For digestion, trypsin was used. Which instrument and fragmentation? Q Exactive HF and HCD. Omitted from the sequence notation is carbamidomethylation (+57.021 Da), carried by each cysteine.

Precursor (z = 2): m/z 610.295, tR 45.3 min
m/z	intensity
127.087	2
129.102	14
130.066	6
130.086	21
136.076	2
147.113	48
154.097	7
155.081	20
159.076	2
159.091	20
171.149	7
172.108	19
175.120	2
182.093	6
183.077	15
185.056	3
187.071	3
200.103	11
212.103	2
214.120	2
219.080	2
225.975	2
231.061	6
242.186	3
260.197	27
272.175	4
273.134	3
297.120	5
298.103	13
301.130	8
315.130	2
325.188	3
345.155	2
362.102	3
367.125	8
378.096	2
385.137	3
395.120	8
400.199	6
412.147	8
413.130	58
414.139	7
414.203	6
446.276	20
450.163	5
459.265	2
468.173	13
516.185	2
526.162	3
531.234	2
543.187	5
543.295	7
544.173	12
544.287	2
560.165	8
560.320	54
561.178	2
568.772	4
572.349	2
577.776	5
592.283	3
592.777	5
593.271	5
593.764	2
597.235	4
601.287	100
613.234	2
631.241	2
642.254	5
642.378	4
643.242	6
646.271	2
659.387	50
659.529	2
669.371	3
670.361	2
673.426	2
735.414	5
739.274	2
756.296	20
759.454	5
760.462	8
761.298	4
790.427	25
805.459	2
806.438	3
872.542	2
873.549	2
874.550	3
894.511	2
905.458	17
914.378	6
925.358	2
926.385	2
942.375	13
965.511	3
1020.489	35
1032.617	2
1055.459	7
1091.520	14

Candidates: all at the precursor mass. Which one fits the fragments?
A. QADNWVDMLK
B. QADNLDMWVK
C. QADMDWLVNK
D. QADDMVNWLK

D. A count of matched b and y ions gives 7 for A, 6 for B, 7 for C and 11 for D.

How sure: secure
What each peak is: {"147.113": "y1", "260.197": "y2", "446.276": "y3", "560.320": "y4", "659.387": "y5", "790.427": "y6", "905.458": "y7", "1020.489": "y8", "1091.520": "y9", "200.103": "b2", "315.130": "b3", "129.102": "y1-18", "130.086": "y1-17", "242.186": "y2-18", "543.295": "y4-17", "182.093": "b2-18", "183.077": "b2-17", "297.120": "b3-18", "298.103": "b3-17", "412.147": "b4-18", "413.130": "b4-17", "543.187": "b5-18", "544.173": "b5-17", "642.254": "b6-18", "643.242": "b6-17", "756.296": "b7-18", "942.375": "b8-18", "1055.459": "b9-18", "172.108": "a2", "601.287": "precursor-18(2+)", "159.076": "int(AD-28)", "187.071": "int(AD)", "214.120": "int(VN)", "231.061": "int(DD)", "273.134": "int(NW-28)", "301.130": "int(NW)", "362.102": "int(DDM)", "400.199": "int(VNW)", "159.091": "imm(W)"}